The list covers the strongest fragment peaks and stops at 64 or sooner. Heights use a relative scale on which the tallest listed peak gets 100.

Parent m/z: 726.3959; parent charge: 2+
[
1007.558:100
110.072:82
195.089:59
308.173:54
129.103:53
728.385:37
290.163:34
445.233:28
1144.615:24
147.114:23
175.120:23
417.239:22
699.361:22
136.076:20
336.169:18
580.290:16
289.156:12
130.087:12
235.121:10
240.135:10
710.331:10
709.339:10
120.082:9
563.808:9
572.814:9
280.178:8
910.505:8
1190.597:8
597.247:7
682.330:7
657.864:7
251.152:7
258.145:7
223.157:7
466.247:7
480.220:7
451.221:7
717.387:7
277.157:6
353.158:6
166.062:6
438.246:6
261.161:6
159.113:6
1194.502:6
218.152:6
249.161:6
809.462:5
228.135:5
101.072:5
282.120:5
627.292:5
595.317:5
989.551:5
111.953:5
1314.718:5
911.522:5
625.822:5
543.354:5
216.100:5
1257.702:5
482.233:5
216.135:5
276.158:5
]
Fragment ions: 175.120 y1+ +R, 482.233 y4+ +SGY, 595.317 y5+ +I, 809.462 y7+ +TI, 910.505 y8+ +T, 1007.558 y9+ +P, 1144.615 y10+ +H, 572.814 y10++, 1257.702 y11+ +I, 1314.718 y12+ +G, 657.864 y12++, 195.089 b2+ +HG, 308.173 b3+ +I, 445.233 b4+ +H, 989.551 y9-H2O+, 563.808 y10-H2O++, 290.163 b3-H2O+, 280.178 a3+, 417.239 a4+, 717.387 p-H2O++, 223.157 IH-CO internal, 235.121 HP internal, 240.135 ISG-H2O internal, 251.152 IH internal, 258.145 ISG internal, 336.169 HPT internal, 110.072 immonium H, 136.076 immonium Y
Proposed peptide: HGIHPTTIISGYR [99%]
Mods: none
Formula: C65H102N20O18
Monoisotopic mass: 1450.7681 Da
Precursor error: +6.3 ppm
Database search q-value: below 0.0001
Source protein: T-complex protein 1 subunit alpha (TCP1, Q59QB7)
Residues: 115-127
Precursor neutral mass: 1450.777 Da
Order not fixed by the main ion series: T7-I8, S10-Y12

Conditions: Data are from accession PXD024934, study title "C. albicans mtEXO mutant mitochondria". The origin of the sample is Candida albicans. Proteolysis: trypsin. Instrument: LTQ Orbitrap Elite; fragmentation: HCD.